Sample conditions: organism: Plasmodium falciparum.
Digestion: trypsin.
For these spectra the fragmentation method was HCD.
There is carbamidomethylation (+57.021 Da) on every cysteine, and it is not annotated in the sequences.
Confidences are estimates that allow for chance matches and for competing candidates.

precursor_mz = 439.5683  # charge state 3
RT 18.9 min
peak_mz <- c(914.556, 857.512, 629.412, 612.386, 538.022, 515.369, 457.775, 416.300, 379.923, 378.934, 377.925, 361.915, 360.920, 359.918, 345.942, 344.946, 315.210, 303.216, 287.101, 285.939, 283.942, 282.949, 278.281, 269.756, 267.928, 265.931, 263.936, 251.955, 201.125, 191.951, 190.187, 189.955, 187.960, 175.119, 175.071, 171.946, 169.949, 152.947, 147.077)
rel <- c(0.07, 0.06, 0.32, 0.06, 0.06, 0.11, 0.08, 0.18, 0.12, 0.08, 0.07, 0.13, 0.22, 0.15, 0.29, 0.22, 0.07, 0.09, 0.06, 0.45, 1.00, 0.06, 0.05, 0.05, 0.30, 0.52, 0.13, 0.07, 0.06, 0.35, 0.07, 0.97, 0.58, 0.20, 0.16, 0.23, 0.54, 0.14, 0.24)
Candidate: SSNNGDINVIKR
Certainty: 99%
Also possible: nothing close
Modified residues: none; Formula: C53H93N19O20; Monoisotopic mass: 1315.6844 Da; Share of listed intensity explained: 19%; Measured neutral mass: 1315.683 Da; Residues the ladder does not order: D6-I7
Fragment annotation: a(2) = 147.077, b(2) = 175.071, y(1) = 175.119, y(2) = 303.216, y(5)^2 = 315.210, y(3) = 416.300, y(8)^2 = 457.775, y(4) = 515.369, y(5)-NH3 = 612.386, y(5) = 629.412, y(7) = 857.512, y(8) = 914.556